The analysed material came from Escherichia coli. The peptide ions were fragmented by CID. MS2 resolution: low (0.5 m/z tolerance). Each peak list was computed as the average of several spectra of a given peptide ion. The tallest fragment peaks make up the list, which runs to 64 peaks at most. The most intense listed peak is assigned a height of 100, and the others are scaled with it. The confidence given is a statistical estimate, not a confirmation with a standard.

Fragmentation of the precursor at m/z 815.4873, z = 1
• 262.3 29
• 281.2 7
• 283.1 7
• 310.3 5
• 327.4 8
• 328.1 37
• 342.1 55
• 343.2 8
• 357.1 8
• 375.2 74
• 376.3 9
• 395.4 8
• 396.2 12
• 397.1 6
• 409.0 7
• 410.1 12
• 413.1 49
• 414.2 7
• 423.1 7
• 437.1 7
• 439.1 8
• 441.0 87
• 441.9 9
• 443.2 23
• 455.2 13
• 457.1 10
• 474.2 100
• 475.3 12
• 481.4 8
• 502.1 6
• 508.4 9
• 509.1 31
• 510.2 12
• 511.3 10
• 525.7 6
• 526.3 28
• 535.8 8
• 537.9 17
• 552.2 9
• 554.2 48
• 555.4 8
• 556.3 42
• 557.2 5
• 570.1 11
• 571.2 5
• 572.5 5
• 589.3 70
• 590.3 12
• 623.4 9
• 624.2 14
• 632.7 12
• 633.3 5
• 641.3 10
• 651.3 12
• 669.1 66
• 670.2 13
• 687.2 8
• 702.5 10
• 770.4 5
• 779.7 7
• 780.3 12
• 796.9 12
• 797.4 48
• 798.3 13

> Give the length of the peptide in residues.
7 residues.

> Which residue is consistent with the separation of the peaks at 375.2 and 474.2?
A residue mass of 99.1, that of valine (V), matches the observed gap of 99.0.

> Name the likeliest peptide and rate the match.
LLDVLDK, probability 0.99

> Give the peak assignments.
mz,ion
375.2,y3
474.2,y4
589.3,y5
342.1,b3
441.0,b4
554.2,b5
669.1,b6
357.1,y3-H2O
651.3,b6-H2O
413.1,a4
526.3,a5
641.3,a6
797.4,p-H2O
376.3,y3 13C
441.9,b4 13C
475.3,y4 13C
590.3,y5 13C
670.2,b6 13C

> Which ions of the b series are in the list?
b3, b4, b5 and b6.

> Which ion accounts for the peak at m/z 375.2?
The peak at m/z 375.2 comes from y3, that is, the last 3 residues (LDK), charge 1+.